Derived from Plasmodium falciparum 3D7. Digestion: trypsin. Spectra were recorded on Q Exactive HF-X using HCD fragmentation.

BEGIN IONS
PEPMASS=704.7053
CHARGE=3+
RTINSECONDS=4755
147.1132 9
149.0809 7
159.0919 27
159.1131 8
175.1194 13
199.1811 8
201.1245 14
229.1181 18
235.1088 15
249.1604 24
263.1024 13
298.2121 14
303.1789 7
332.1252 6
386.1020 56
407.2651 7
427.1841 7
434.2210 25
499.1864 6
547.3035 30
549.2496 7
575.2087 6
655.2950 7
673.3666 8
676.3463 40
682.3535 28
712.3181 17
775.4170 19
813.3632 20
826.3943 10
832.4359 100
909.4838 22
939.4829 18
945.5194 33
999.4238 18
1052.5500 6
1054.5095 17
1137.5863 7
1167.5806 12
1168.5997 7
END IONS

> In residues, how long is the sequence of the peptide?
It has 19 residues.

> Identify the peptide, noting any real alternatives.
IDPEAEKEAALLGVEIMQR
Probability correct: 99%

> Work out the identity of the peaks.
175.1194: y1, 303.1789: y2, 434.2210: y3, 547.3035: y4, 676.3463: y5, 775.4170: y6, 832.4359: y7, 945.5194: y8, 229.1181: b2, 655.2950: b6, 1054.5095: b10, 1167.5806: b11, 201.1245: a2, 298.2121: internal-ALL, 427.1841: internal-PEAE

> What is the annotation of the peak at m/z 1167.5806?
For m/z 1167.5806, the assignment is b11: the first 11 residues (IDPEAEKEAAL), charge 1+.

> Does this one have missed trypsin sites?
The enzyme failed to cut after K7, giving a count of 1.

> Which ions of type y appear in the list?
y1, y2, y3, y4, y5, y6, y7 and y8.